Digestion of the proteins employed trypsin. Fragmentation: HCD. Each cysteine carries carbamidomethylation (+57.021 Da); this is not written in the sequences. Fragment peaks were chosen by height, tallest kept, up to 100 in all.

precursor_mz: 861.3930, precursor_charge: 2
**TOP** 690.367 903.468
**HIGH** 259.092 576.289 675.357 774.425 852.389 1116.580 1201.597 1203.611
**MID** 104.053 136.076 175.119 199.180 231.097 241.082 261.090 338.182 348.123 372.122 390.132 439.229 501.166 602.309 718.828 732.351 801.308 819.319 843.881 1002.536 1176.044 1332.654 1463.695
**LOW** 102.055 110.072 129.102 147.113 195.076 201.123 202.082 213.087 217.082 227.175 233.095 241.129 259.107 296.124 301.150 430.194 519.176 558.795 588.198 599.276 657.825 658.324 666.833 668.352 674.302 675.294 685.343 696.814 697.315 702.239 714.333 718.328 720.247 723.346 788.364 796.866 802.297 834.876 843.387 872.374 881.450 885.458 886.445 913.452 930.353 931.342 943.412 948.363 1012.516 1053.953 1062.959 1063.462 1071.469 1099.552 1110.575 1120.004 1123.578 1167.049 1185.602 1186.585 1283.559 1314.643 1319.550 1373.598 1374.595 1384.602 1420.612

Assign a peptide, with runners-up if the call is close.
EEMQ(deam)SNVEVVHTYR (confident)

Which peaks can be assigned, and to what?
102.055 [a1] | 104.053 [immonium M] | 110.072 [immonium H] | 136.076 [immonium Y] | 175.119 [y1] | 202.082 [int. SN] | 217.082 [int. Q(deam)S] | 231.097 [a2] | 233.095 [int. EM-CO] | 241.082 [b2-H2O] | 259.092 [b2] | 261.090 [int. EM] | 301.150 [int. SNV] | 338.182 [y2] | 348.123 [int. MQ(deam)S] | 372.122 [b3-H2O] | 390.132 [b3] | 430.194 [int. Q(deam)SNV] | 439.229 [y3] | 501.166 [b4-H2O] | 519.176 [b4] | 558.795 [y9²⁺] | 576.289 [y4] | 588.198 [b5-H2O] | 602.309 [y10²⁺] | 657.825 [y11-H2O²⁺] | 658.324 [y5-NH3] | 666.833 [y11²⁺] | 675.357 [y5] | 702.239 [b6-H2O] | 720.247 [b6] | 723.346 [y12-H2O²⁺] | 732.351 [y12²⁺] | 774.425 [y6] | 788.364 [y13-NH3²⁺] | 796.866 [y13²⁺] | 801.308 [b7-H2O] | 802.297 [b7-NH3] | 819.319 [b7] | 852.389 [precursor-H2O²⁺] | 885.458 [y7-H2O] | 886.445 [y7-NH3] | 903.468 [y7] | 930.353 [b8-H2O] | 931.342 [b8-NH3] | 948.363 [b8] | 1002.536 [y8] | 1099.552 [y9-NH3] | 1116.580 [y9] | 1185.602 [y10-H2O] | 1186.585 [y10-NH3] | 1203.611 [y10] | 1283.559 [b11] | 1314.643 [y11-H2O] | 1332.654 [y11] | 1384.602 [b12] | 1463.695 [y12]